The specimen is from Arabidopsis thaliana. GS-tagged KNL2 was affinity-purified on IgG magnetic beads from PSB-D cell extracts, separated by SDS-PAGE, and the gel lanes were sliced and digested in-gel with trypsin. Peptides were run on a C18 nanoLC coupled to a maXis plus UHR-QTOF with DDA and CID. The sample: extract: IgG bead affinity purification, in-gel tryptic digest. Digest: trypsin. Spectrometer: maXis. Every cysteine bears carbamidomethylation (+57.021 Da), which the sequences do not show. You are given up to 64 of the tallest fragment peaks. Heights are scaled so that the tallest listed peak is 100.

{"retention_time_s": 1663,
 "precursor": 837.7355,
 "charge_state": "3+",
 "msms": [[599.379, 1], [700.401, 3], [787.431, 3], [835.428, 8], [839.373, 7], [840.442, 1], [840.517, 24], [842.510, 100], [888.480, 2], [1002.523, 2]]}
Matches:
  EESEPSHIQSASVQNTSPQNTLK, 60%
  another sequence or form, 40%
Neutral mass: 2510.185 Da
Fragment annotation: y6 = 700.40, y7 = 787.43, y8 = 888.48, y9 = 1002.52